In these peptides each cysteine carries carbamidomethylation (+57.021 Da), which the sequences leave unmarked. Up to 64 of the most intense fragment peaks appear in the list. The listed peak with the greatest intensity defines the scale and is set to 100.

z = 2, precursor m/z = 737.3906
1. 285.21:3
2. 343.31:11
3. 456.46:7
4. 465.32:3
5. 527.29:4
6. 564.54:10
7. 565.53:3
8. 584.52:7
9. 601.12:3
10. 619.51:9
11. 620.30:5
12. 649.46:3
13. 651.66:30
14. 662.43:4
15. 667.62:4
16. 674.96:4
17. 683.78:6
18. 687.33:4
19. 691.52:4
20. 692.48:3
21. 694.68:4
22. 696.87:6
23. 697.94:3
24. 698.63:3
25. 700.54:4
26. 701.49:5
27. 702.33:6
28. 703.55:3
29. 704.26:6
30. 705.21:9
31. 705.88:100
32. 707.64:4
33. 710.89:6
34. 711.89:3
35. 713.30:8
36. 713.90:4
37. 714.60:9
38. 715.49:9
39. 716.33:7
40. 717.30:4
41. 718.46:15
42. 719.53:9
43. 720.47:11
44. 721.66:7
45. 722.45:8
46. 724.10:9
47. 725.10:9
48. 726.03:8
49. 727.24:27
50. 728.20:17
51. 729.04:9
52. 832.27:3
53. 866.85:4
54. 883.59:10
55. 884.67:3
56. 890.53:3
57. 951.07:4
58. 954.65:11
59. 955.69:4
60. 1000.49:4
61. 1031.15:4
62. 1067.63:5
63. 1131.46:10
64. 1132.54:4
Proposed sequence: GDTM(+15.99)VAGLEKIPAR (99%)
Modified residues: oxidation on M4
Elemental formula: C62H108N18O21S
Error: +0.6 ppm
Bond coverage: 6 of 13
Protein match: Progranulin (Grn, P28798)
Protein positions: 417-430
Measured neutral mass: 1472.767 Da
Order not shown by the fragments: G1-D2, T3-V5, G7-E9, P12-R14
Peak identities: 343.31: y3 | 456.46: y4 | 584.52: y5 | 883.59: y8 | 954.65: y9 | 651.66: y12 2+ | 890.53: b9 | 1131.46: b11 | 1000.49: b10-H2O | 884.67: y8 isotope | 955.69: y9 isotope | 1132.54: b11 isotope

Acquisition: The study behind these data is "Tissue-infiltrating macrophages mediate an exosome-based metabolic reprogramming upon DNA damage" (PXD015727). The sample material stems from Mus musculus. The sample: run type: fraction series; material: bone marrow-derived macrophage conditioned medium; medium: serum-free medium; time: 24 hours culture; extract: SDS-PAGE gel slices, in-gel trypsin digest. The protease here was trypsin. These spectra were measured on LTQ Orbitrap. MS2 resolution: low (0.5 m/z tolerance).